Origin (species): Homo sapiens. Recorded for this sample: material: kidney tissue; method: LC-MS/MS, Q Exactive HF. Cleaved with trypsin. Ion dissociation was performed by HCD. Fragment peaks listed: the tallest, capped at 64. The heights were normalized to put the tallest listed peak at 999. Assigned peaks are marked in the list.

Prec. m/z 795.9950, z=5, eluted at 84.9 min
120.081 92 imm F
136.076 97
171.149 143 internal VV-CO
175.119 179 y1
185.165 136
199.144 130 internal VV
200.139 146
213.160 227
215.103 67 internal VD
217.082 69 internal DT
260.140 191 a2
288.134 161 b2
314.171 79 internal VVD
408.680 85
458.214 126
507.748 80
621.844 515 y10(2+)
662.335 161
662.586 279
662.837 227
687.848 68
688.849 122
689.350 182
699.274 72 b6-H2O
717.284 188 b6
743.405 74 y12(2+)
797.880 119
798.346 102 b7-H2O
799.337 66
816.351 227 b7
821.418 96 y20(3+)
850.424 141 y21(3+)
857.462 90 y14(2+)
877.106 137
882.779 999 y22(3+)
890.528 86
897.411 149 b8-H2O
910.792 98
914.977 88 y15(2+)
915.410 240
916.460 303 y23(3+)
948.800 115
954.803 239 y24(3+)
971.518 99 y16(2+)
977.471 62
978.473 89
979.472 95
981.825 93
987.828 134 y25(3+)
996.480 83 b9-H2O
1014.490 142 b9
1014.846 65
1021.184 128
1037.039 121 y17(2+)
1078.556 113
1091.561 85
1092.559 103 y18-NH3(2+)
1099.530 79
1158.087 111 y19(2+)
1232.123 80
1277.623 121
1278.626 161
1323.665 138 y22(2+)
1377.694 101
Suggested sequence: TWDGQEVVVVDTPSFNQMLDVEKDPSRLEEEVKR isolated at M+1 (90%)
Molecular formula: C172H272N46O60S; Theoretical neutral mass: 3973.9368 Da; Share of listed intensity explained: 57%; Bond coverage: 17 of 33; Protein match: GTPase IMAP family member 8 (GIMAP8, Q8ND71); Protein's organism: Homo sapiens; Observed mass: 3974.939 Da (M+1 peak)